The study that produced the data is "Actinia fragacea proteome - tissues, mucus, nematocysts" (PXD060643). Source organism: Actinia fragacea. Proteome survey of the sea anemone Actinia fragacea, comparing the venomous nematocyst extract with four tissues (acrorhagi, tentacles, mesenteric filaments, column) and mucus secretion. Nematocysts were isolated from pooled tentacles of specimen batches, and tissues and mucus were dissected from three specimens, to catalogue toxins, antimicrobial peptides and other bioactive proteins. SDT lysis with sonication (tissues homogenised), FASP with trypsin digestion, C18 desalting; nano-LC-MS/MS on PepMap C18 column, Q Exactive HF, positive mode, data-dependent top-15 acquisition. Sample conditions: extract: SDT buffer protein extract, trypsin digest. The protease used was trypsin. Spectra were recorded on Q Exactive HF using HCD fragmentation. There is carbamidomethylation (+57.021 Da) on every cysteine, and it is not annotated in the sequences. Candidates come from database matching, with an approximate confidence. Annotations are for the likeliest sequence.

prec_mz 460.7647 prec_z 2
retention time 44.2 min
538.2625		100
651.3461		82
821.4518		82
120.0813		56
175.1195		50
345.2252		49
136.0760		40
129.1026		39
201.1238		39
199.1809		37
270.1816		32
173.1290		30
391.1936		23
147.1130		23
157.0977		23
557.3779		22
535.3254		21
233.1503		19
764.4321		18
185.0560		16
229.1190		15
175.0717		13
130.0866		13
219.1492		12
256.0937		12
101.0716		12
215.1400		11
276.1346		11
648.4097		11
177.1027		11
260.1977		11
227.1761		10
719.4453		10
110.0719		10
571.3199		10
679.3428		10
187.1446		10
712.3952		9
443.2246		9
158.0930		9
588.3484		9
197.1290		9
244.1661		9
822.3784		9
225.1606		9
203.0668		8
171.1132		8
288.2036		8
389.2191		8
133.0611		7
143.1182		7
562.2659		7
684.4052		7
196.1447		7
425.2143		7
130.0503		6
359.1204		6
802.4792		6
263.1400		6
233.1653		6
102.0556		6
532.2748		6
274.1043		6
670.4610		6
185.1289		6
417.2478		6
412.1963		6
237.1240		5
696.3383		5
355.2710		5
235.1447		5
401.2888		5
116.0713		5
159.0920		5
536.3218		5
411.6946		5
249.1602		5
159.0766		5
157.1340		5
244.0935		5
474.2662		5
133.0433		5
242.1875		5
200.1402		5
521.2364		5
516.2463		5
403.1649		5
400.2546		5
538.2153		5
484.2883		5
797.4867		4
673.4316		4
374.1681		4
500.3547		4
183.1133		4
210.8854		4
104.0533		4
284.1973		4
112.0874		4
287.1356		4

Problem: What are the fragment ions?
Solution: 175.1195 is y_1; 391.1936 is y_3; 538.2625 is y_4; 651.3461 is y_5; 764.4321 is y_6; 821.4518 is y_7; 157.0977 is b_2; 270.1816 is b_3; 158.0930 is y_1-NH3; 287.1356 is y_2-NH3; 374.1681 is y_3-NH3; 521.2364 is y_4-NH3; 129.1026 is a_2; 242.1875 is a_3; 284.1973 is int(GLL); 102.0556 is Imm-E; 112.0874 is Imm-R-NH3; 120.0813 is Imm-F

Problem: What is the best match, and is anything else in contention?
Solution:
- VGLLFSER | near certain
Probably co-isolated: QLFDELR/2 at m/z 460.75, with 288.2036 is y_2; 389.2191 is b_3; 417.2478 is y_3; 532.2748 is y_4; 679.3428 is y_5